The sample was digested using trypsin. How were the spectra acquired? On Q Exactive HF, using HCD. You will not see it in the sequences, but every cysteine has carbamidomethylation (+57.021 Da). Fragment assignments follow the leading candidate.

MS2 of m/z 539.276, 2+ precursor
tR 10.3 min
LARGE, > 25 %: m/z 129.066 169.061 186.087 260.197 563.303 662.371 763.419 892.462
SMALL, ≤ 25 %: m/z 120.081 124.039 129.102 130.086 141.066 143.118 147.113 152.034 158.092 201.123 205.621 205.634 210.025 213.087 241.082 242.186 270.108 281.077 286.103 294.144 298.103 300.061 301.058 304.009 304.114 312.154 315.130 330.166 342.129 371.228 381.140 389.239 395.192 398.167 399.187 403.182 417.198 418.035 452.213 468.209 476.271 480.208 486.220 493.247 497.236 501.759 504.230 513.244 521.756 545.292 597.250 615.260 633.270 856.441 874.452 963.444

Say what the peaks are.
y1 +K (147.113), y2 +L (260.197), y3 +E (389.239), y4 +S (476.271), y5 +S (563.303), y6 +V (662.371), y7 +T (763.419), y8 +E (892.462), b2 +GQ (186.087), b3 +E (315.130), y1-H2O (129.102), y1-NH3 (130.086), y2-H2O (242.186), y3-H2O (371.228), y5-H2O (545.292), y8-H2O (874.452), y9-H2O++ (501.759), b2-NH3 (169.061), b3-NH3 (298.103), b4-H2O (398.167), b5-H2O (497.236), a2 (158.092), int(TV) (201.123), int(SSE-H2O) (286.103), int(SSE) (304.114), int(ETV-H2O) (312.154), int(ETV) (330.166), int(VSSE) (403.182), int(ETVS) (417.198)

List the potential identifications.
GQETVSSELK, probability 99%

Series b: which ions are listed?
b2 and b3.

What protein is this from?
Growth/differentiation factor 9 (GDF9, O60383), residues 320 to 329.